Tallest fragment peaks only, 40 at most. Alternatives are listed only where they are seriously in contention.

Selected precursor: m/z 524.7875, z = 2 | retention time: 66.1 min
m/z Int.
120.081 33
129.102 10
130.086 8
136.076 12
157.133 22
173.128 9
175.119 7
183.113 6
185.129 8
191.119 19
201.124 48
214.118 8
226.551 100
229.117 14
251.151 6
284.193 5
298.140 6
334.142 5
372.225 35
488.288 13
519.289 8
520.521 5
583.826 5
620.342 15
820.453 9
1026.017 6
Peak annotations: 120.081 immonium F, 129.102 y1-H2O, 130.086 y1-NH3, 201.124 a2, 229.117 b2, 298.140 b3-H2O, 372.225 y4, 519.289 y5, 620.342 y6, 820.453 y8
Plausible peptides: {"DLSITFPAGK": "90%"}
Modified residues: none
Molecular formula: C48H77N11O15
Calculated mass: 1047.5601 Da
Share of listed intensity explained: 44%
Backbone bonds with an ion: 4 of 9
Order taken from the database: D1-L2, S3-I4, P7-K10

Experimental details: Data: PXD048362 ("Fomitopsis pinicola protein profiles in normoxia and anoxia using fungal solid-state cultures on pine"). Species sampled: Fomitopsis pinicola. Enzyme: trypsin. Instrument of acquisition: Orbitrap Exploris 480.